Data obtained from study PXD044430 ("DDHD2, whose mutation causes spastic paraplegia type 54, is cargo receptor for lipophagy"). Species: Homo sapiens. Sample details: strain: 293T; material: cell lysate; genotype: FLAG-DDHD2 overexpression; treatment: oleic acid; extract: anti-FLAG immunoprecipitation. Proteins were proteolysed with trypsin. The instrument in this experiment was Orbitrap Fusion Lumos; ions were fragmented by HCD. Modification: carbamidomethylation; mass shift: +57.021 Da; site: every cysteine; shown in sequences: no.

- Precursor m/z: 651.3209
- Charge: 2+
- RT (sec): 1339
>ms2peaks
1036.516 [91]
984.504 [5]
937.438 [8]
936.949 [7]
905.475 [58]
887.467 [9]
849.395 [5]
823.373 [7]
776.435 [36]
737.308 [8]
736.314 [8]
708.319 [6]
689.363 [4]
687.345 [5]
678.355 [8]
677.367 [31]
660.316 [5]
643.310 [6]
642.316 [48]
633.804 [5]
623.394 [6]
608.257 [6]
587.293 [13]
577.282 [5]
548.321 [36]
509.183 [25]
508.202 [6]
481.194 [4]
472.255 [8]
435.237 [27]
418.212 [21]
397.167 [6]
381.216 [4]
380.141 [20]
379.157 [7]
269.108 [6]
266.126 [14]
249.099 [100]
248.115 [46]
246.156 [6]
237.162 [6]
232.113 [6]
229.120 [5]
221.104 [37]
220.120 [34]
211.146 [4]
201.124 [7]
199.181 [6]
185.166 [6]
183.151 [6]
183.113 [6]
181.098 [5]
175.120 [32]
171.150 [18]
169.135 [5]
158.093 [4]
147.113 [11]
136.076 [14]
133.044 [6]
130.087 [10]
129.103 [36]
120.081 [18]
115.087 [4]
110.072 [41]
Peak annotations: 249.099 = b2-NH3, 1036.516 = y8, 905.475 = y7, 642.316 = p-H2O 2+, 248.115 = b2-H2O, 110.072 = imm H, 548.321 = y4, 776.435 = y6, 175.120 = y1, 677.367 = y5, 435.237 = y3, 509.183 = b4-NH3, 418.212 = y3-NH3, 380.141 = b3-NH3, 266.126 = b2, 136.076 = imm Y, 587.293 = y9 2+, 887.467 = y7-H2O, 736.314 = b6-H2O, 201.124 = int(EV-CO), 379.157 = b3-H2O, 183.151 = int(LP-CO), 508.202 = b4-H2O, 397.167 = b3, 269.108 = int(HM), 608.257 = b5-NH3, 849.395 = b7-H2O, 229.120 = int(EV), 158.093 = y1-NH3, 211.146 = int(LP)
Likeliest peptide: QHMEVELPYR
ID confidence: 99%
Could also be: n/a
Elemental formula: C57H88N16O17S | Calculated mass: 1300.6234 Da | Mass error: +2.9 ppm | Backbone bonds with an ion: 8 of 9 | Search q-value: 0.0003 | From protein: Sphingosine-1-phosphate phosphatase 1 (SGPP1, Q9BX95) | Position in protein: 407-416 | Measured neutral mass: 1300.627 Da | Order not shown by the fragments: P8-Y9